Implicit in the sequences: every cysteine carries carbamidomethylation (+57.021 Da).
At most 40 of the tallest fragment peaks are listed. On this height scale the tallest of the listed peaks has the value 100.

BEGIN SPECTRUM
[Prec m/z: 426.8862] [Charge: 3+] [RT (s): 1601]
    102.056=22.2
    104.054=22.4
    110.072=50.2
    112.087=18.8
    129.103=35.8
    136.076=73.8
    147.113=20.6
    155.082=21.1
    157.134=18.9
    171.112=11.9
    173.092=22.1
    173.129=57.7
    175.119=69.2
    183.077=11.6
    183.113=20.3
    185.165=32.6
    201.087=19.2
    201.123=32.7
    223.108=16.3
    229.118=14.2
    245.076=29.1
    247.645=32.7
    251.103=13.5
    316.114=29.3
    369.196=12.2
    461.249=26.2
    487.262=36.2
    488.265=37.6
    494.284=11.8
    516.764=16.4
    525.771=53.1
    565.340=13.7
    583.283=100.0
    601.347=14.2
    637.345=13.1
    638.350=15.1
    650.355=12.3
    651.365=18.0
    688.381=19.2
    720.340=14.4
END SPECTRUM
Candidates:
1. IDEALQDYRR [near certain]
PTMs: none; Molecular formula: C54H87N17O19; Protein match: DNA-directed RNA polymerase subunit beta (rpoB, A1B015); Neutral mass: 1277.637 Da; Order not fixed by the main ion series: A4-D7, Y8-R9
Fragment matches: immonium E = 102.056, immonium R-NH3 = 112.087, immonium Y = 136.076, int EA-CO = 173.092, y1 = 175.119, int EA-H2O = 183.077, int EA = 201.087, a2 = 201.123, b2 = 229.118, int DE = 245.076, y3 2+ = 247.645, int DEA = 316.114, y7 2+ = 461.249, y3 = 494.284, y8-H2O 2+ = 516.764, y8 2+ = 525.771, y9 2+ = 583.283, y5-NH3 = 720.340

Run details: Biological source: Paracoccus denitrificans PD1222. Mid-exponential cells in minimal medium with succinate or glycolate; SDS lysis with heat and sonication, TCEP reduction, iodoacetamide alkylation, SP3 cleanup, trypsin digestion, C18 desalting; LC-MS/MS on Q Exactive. Recorded for this sample: strain: PD1222; material: cells; time: mid-exponential phase; extract: SDS lysate, tryptic peptides (SP3). The peptides result from digestion with trypsin. The experiment used Q Exactive as its mass spectrometer.